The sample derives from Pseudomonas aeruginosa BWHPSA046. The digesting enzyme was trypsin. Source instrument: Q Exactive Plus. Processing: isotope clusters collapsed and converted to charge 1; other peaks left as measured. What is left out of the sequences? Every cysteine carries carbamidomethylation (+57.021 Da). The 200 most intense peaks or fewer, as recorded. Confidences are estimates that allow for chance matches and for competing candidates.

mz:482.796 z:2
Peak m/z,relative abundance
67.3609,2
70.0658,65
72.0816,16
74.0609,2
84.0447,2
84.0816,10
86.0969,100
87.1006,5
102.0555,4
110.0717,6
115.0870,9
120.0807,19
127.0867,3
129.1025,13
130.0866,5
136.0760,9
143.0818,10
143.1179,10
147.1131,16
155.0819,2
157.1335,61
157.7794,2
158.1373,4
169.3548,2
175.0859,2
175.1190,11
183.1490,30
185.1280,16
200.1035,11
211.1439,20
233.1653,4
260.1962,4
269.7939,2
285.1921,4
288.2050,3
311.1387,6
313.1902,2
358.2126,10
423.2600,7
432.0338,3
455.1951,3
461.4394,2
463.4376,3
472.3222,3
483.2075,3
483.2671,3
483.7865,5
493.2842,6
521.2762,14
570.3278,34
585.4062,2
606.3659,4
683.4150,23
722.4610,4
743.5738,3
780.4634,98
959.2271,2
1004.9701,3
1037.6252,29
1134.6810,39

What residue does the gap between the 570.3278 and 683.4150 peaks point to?
The distance between the peaks is 113.0872, which fits the residue mass of leucine or isoleucine (L/I), 113.0841.

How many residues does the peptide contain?
8 residues long.

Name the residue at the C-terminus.
K, lysine.

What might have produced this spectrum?
ALPLFYLK (confidence 99%)

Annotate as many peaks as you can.
70.0658,immonium P
84.0816,immonium K-NH3
86.0969,immonium L/I
87.1006,immonium L/I M+1
120.0807,immonium F
129.1025,y(1)-H2O
130.0866,y(1)-NH3
136.0760,immonium Y
147.1131,y(1)
157.1335,a(2)
158.1373,a(2) M+1
183.1490,int. LP-CO
185.1280,b(2)
211.1439,int. LP
260.1962,y(2)
311.1387,int. FY
358.2126,int. PLF
423.2600,y(3)
521.2762,int. PLFY
570.3278,y(4)
683.4150,y(5)
780.4634,y(6)

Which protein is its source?
Chemotaxis protein CheA (GNQ20_07300, A0A6A9JP39), residues 663 to 670; the same sequence is also encoded elsewhere (other genes: 7).

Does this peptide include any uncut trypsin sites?
The peptide contains none.